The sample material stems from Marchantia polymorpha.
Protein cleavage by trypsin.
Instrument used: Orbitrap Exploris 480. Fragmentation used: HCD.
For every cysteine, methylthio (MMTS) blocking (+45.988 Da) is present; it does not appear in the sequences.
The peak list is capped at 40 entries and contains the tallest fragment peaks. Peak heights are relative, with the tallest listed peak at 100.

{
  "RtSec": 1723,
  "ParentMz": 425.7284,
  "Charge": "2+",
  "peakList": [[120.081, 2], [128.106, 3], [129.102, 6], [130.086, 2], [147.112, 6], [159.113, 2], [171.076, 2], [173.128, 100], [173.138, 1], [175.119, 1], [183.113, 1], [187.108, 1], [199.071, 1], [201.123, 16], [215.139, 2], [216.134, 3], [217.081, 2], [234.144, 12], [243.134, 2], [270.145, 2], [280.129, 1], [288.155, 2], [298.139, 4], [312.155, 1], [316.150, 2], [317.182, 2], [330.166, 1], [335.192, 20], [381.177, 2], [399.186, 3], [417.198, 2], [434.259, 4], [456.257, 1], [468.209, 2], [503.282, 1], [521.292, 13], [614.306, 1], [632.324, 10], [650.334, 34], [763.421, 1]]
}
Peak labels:
147.112  y_1
234.144  y_2
335.192  y_3
434.259  y_4
521.292  y_5
650.334  y_6
763.421  y_7
201.123  b_2
330.166  b_3
417.198  b_4
129.102  y_1-H2O
130.086  y_1-NH3
216.134  y_2-H2O
317.182  y_3-H2O
503.282  y_5-H2O
632.324  y_6-H2O
183.113  b_2-H2O
312.155  b_3-H2O
399.186  b_4-H2O
173.128  a_2
159.113  int SV-CO
187.108  int SV
199.071  int ES-H2O
215.139  int LE-CO
217.081  int ES
243.134  int LE
270.145  int SVT-H2O
288.155  int SVT
298.139  int ESV-H2O
316.150  int ESV
Candidate sequences:
- SLESVTSK, secure
Modifications: none; Formula: C35H63N9O15; Precursor mass error: -2.5 ppm; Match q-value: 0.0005; Measured neutral mass: 849.442 Da